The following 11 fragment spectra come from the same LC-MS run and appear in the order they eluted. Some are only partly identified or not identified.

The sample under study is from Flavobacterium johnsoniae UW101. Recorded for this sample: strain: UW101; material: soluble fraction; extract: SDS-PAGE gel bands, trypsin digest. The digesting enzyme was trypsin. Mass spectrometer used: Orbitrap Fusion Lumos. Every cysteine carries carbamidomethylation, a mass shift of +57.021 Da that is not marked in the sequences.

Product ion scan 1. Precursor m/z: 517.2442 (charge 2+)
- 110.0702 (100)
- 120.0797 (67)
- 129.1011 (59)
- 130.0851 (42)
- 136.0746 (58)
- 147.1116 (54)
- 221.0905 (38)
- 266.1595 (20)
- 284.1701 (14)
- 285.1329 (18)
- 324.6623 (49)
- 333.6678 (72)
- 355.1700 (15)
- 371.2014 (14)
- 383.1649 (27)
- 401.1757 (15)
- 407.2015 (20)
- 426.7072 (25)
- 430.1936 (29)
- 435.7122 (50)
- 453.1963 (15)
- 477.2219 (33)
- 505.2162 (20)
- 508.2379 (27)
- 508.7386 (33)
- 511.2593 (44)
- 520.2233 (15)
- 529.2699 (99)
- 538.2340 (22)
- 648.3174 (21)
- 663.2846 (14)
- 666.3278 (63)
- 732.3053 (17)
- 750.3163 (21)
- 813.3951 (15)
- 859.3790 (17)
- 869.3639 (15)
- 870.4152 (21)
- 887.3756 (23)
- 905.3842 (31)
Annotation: {"147.1116": "y1 +K", "284.1701": "y2 +H", "371.2014": "y3 +S", "529.2699": "y5 +GT", "666.3278": "y6 +H", "333.6678": "y6^2", "813.3951": "y7 +F", "407.2015": "y7^2", "870.4152": "y8 +G", "435.7122": "y8^2", "221.0905": "b2 +YG", "505.2162": "b4 +FH", "663.2846": "b6 +GT", "750.3163": "b7 +S", "887.3756": "b8 +H", "129.1011": "y1-18", "130.0851": "y1-17", "266.1595": "y2-18", "511.2593": "y5-18", "648.3174": "y6-18", "324.6623": "y6-18^2", "426.7072": "y8-18^2", "732.3053": "b7-18", "869.3639": "b8-18", "477.2219": "a4", "859.3790": "a8", "508.2379": "prec-18^2", "285.1329": "internal FH", "383.1649": "internal HGTS", "110.0702": "H immonium", "120.0797": "F immonium", "136.0746": "Y immonium", "508.7386": "prec-18^2 iso1"}
Candidate sequences:
  YGFHGTSHK (99%)

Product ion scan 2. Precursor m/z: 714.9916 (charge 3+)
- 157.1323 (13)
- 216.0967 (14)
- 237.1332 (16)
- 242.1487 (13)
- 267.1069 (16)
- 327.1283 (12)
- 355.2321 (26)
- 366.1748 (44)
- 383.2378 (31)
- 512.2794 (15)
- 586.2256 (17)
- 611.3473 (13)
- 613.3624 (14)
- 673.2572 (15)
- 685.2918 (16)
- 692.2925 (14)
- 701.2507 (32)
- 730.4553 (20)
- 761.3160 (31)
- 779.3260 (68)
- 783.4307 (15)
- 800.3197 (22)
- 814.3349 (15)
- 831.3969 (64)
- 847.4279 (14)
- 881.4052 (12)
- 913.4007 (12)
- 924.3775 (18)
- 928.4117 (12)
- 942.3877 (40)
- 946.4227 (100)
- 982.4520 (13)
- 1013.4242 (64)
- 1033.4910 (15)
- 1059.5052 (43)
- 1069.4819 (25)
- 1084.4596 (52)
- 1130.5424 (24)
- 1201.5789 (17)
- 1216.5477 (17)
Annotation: {"383.2378": "y3 +HVK", "512.2794": "y4 +E", "611.3473": "y5 +V", "831.3969": "y7 +GM[+31.9898]", "946.4227": "y8 +D", "1059.5052": "y9 +L", "1130.5424": "y10 +A", "1201.5789": "y11 +A", "366.1748": "b3 +VEH", "692.2925": "b6 +PDN", "779.3260": "b7 +S", "942.3877": "b8 +Y", "1013.4242": "b9 +A", "1084.4596": "b10 +A", "928.4117": "y8-18", "761.3160": "b7-18", "924.3775": "b8-18", "237.1332": "internal HV", "267.1069": "internal EH", "327.1283": "internal PDN"}
Candidate sequences:
  VEHPDNSYAALDGM[+31.9898]VEHVK (85%)

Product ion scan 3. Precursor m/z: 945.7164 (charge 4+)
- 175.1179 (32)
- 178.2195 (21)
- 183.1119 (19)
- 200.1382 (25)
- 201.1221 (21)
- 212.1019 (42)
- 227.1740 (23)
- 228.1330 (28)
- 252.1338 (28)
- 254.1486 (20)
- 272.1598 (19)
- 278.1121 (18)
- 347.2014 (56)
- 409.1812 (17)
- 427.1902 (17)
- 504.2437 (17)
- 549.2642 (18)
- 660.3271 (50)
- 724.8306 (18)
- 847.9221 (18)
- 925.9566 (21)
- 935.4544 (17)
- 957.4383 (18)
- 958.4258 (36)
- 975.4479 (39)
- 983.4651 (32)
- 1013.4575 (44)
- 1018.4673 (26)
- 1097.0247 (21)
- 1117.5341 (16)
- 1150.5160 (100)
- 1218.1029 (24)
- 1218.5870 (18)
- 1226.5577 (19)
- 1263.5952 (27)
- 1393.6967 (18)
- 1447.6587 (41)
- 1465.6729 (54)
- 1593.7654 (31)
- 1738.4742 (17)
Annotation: {"175.1179": "y1 +R", "347.2014": "y3 +TA", "660.3271": "y6 +PTD", "847.9221": "y15^2", "272.1598": "b3 +IGT", "549.2642": "b5 +YN", "975.4479": "b9", "1013.4575": "y10-18", "1150.5160": "y11-18", "1263.5952": "y12-18", "254.1486": "b3-18", "957.4383": "b9-18", "958.4258": "b9-17", "183.1119": "internal TV-18", "200.1382": "internal LN-28", "201.1221": "internal TV", "212.1019": "internal NP", "228.1330": "internal LN", "278.1121": "internal YN", "427.1902": "internal NPNT"}
Candidate sequences:
  IGTYNPNTNPATVELNLDSAVKWLHN[+0.9840]GAQPTDTAR (45%)
  IGTYNPNTNPATVELN[+0.9840]LDSAVKWLHNGAQPTDTAR (5%)

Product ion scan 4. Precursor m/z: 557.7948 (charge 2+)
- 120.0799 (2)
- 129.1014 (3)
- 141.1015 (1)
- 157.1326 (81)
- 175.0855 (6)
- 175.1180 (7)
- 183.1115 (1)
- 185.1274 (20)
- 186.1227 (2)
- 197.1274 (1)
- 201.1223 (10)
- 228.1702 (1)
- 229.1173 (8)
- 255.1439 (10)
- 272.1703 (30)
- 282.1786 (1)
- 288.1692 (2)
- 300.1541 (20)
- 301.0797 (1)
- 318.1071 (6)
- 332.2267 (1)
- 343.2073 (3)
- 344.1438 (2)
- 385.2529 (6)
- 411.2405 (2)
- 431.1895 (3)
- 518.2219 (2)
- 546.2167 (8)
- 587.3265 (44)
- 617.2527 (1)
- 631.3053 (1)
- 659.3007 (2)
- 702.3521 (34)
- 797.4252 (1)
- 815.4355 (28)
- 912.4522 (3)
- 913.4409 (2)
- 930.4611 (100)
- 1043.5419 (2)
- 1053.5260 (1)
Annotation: {"175.1180": "y1 +R", "272.1703": "y2 +P", "385.2529": "y3 +I", "587.3265": "y4 +W[+15.9949]", "702.3521": "y5 +D", "815.4355": "y6 +L", "930.4611": "y7 +D", "1043.5419": "y8 +I", "185.1274": "b2 +AI", "300.1541": "b3 +D", "255.1439": "y2-17", "797.4252": "y6-18", "912.4522": "y7-18", "913.4409": "y7-17", "157.1326": "a2", "201.1223": "internal ID-28", "229.1173": "internal ID", "318.1071": "internal DW[+15.9949]", "344.1438": "internal DLD", "431.1895": "internal LDW[+15.9949]", "546.2167": "internal DLDW[+15.9949]"}
Candidate sequences:
  AIDLDW[+15.9949]IPR (75%)

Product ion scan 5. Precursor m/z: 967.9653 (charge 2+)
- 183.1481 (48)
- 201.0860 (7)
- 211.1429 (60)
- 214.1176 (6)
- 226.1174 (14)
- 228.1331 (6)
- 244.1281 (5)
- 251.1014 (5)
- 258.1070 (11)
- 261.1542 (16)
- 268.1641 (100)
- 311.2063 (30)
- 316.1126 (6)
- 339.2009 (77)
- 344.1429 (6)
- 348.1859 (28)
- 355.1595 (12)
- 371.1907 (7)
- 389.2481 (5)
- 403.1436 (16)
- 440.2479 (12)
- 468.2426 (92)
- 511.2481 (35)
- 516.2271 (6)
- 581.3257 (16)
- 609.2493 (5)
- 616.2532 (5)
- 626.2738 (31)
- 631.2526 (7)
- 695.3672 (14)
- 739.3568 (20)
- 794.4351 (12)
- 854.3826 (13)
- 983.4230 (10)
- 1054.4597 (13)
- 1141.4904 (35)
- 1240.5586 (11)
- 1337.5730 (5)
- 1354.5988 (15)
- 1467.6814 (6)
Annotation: {"261.1542": "y2 +NK", "348.1859": "y3 +S", "511.2481": "y4 +Y", "626.2738": "y5 +D", "739.3568": "y6 +I", "854.3826": "y7 +D", "983.4230": "y8 +E", "1054.4597": "y9 +A", "1141.4904": "y10 +S", "1240.5586": "y11 +V", "1354.5988": "y12 +N", "1467.6814": "y13 +L", "211.1429": "b2 +[+26.0157]-IA", "268.1641": "b3 +G", "339.2009": "b4 +A", "468.2426": "b5 +E", "581.3257": "b6 +L", "695.3672": "b7 +N", "794.4351": "b8 +V", "244.1281": "y2-17", "609.2493": "y5-17", "1337.5730": "y12-17", "183.1481": "a2", "311.2063": "a4", "440.2479": "a5", "201.0860": "internal AE", "214.1176": "internal NV", "228.1331": "internal LN", "251.1014": "internal YS", "258.1070": "internal GAE", "316.1126": "internal AED", "344.1429": "internal DID", "371.1907": "internal GAEL", "403.1436": "internal SAED"}
Candidate sequences:
  [+26.0157]-IAGAELNVSAEDIDYSNK (90%)

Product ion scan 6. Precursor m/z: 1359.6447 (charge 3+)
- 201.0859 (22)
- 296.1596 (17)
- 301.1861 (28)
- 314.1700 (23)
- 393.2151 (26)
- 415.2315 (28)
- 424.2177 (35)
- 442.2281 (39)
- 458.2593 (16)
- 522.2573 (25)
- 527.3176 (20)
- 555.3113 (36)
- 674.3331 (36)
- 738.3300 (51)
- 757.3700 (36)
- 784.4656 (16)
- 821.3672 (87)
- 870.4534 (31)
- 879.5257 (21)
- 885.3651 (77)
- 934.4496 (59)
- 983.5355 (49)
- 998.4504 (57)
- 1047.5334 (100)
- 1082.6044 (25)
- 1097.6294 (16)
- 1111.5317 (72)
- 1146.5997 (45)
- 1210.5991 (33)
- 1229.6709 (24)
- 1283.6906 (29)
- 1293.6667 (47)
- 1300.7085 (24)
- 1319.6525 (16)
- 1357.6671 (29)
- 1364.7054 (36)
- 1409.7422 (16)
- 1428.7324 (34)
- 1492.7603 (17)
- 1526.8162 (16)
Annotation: {"885.3651": "y7", "998.4504": "y8 +I", "1111.5317": "y9 +L", "1210.5991": "y10 +V", "1357.6671": "y11 +F", "201.0859": "b2 +EA", "314.1700": "b3 +L", "442.2281": "b5 +AG", "555.3113": "b6 +L", "879.5257": "b9 +KPV", "1097.6294": "b11 +FA", "1283.6906": "b13 +AD", "1526.8162": "b16 +GSV", "296.1596": "b3-18", "424.2177": "b5-18", "1409.7422": "b15-18", "527.3176": "a6", "415.2315": "internal PVFA"}
Candidate sequences:
  EALAGLKPVFAADGSVTAGNSSQM[+15.9949]SDGAAFVLIMSEEM[+31.9898]VK (20%)
  EALAGLKPVFAADGSVTAGNSSQM[+15.9949]SDGAAFVLIM[+31.9898]SEEMVK (15%)
Positional isomers that this scan does not fully resolve.

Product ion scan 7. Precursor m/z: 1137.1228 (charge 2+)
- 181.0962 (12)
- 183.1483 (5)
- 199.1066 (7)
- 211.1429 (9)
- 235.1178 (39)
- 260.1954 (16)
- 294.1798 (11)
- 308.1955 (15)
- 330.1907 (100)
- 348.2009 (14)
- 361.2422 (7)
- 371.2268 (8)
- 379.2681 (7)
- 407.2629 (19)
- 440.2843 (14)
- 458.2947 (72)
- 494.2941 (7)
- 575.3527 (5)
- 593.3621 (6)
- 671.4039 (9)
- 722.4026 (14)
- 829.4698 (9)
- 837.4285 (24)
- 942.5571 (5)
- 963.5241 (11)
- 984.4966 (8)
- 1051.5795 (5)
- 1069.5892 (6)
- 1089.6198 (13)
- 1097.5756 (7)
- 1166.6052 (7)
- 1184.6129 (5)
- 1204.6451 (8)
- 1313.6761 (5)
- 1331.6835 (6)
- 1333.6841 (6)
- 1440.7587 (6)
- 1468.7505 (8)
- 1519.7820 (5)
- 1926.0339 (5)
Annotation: {"260.1954": "y2 +LK", "361.2422": "y3 +T", "458.2947": "y4 +P", "671.4039": "y7 +GGV", "829.4698": "y9 +SA", "942.5571": "y10 +I", "1089.6198": "y11 +F", "1204.6451": "y12 +N[+0.9840]", "1333.6841": "y13 +E", "1519.7820": "y15 +SV", "1926.0339": "y19", "963.5241": "y19^2", "235.1178": "b2 +HP", "348.2009": "b3 +L", "1069.5892": "b10", "1184.6129": "b11 +N[+0.9840]", "1331.6835": "b12 +F", "440.2843": "y4-18", "330.1907": "b3-18", "1051.5795": "b10-18", "1166.6052": "b11-18", "1313.6761": "b12-18", "181.0962": "internal PT-18", "183.1483": "internal PL-28", "199.1066": "internal PT", "211.1429": "internal PL", "308.1955": "internal PLP", "407.2629": "internal PPLV", "494.2941": "internal PPLVS", "593.3621": "internal PPLVSV"}
Candidate sequences:
  HPLPPLVSVEN[+0.9840]FISAGGVPTLK (99%)

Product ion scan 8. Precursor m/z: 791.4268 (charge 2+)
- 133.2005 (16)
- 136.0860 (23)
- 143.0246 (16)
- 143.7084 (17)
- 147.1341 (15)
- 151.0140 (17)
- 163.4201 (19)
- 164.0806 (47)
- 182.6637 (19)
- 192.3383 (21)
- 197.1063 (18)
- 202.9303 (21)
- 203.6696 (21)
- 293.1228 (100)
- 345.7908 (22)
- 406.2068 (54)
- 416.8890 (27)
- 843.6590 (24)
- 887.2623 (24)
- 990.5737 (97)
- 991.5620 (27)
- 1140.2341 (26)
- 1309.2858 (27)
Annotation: {"990.5737": "y8", "164.0806": "b1 +[+26.0157]-H", "293.1228": "b2 +E", "406.2068": "b3 +L", "136.0860": "a1"}
Candidate sequences:
  [+26.0157]-HELWPIPTFFIR (40%)

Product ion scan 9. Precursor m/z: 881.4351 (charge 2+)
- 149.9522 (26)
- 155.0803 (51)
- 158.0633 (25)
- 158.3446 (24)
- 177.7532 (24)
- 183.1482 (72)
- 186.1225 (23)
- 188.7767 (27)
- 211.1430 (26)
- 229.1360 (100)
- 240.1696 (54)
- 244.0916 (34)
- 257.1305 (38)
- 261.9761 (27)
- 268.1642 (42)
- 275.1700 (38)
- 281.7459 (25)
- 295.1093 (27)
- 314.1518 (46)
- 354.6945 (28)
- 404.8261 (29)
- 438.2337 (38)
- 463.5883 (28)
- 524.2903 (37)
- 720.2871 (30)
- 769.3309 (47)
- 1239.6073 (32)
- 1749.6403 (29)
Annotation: {"275.1700": "y3 +AGK", "438.2337": "y4 +Y", "769.3309": "y7 +SDE", "158.0633": "b1 +[+26.0157]-M", "257.1305": "b2 +V", "314.1518": "b3 +G", "524.2903": "b5 +PI", "186.1225": "y2-18", "229.1360": "a2", "268.1642": "internal GPI"}
Candidate sequences:
  [+26.0157]-MVGPIIDQLSDEYAGK (40%)

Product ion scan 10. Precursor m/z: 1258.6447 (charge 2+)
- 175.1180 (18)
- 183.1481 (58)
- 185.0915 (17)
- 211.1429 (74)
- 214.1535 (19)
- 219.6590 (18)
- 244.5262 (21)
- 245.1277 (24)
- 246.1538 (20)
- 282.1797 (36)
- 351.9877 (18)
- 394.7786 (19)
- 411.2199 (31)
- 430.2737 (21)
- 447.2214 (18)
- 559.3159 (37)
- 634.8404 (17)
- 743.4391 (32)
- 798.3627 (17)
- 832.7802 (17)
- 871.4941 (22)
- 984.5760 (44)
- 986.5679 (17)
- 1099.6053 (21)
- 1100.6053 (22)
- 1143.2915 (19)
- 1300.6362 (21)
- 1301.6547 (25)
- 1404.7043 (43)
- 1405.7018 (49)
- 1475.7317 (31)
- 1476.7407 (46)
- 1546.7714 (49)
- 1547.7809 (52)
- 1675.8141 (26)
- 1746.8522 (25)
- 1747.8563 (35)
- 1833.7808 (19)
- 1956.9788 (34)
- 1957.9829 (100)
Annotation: {"175.1180": "y1 +R", "246.1538": "y2 +A", "430.2737": "y4 +LA", "559.3159": "y5 +E", "743.4391": "y7 +AI", "871.4941": "y8 +Q", "984.5760": "y9 +L", "1099.6053": "y10 +D", "1404.7043": "y12 +SW[+31.9898]", "1475.7317": "y13 +A", "1546.7714": "y14 +A", "1675.8141": "y15 +E", "1746.8522": "y16 +A", "1956.9788": "y18 +PL", "447.2214": "b4", "1957.9829": "b18", "1300.6362": "y11-17", "185.0915": "b2-18", "183.1481": "internal PL-28", "211.1429": "internal PL", "245.1277": "internal FP", "282.1797": "internal PLA", "411.2199": "internal PLAE", "1100.6053": "y10 iso1", "1405.7018": "y12 iso1", "1476.7407": "y13 iso1", "1547.7809": "y14 iso1", "1747.8563": "y16 iso1"}
Candidate sequences:
  TTFPLPLAEAASW[+31.9898]DLQAIELAAR (90%)

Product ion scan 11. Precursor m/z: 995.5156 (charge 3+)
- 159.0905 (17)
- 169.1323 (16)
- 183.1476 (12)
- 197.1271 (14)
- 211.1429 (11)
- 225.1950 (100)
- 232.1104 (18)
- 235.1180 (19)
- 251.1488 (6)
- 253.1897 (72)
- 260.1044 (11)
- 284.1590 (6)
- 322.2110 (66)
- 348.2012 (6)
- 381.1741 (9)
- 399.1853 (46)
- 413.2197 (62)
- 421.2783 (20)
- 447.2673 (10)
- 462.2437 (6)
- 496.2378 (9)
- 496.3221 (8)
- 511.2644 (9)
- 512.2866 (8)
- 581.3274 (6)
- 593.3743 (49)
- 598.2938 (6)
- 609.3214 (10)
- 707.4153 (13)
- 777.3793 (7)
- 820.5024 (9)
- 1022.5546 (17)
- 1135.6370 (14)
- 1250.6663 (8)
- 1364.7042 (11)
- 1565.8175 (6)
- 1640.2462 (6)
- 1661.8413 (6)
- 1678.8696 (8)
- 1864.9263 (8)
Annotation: {"496.3221": "y4", "593.3743": "y5 +P", "707.4153": "y6 +N", "820.5024": "y7 +I", "1022.5546": "y9 +SD", "1135.6370": "y10 +L", "1250.6663": "y11 +D", "1364.7042": "y12 +N", "1678.8696": "y15 +NSL", "1864.9263": "y16 +W", "253.1897": "b2 +[+26.0157]-II", "413.2197": "b3 +C", "512.2866": "b4 +V", "1661.8413": "y15-17", "225.1950": "a2", "169.1323": "internal VP-28", "183.1476": "internal PI-28", "197.1271": "internal VP", "211.1429": "internal PI", "232.1104": "internal CV-28", "235.1180": "internal PH", "251.1488": "internal HL", "260.1044": "internal CV", "284.1590": "internal PVS", "348.2012": "internal PHL", "399.1853": "internal PVSD", "447.2673": "internal PHLV", "462.2437": "internal INPH", "496.2378": "internal PVSDP", "511.2644": "internal PIWN", "598.2938": "internal PIWNS", "609.3214": "internal PVSDPI", "159.0905": "W immonium"}
Candidate sequences:
  [+26.0157]-IICVPVSDPIWNSLNDLSDINPHLVK (85%)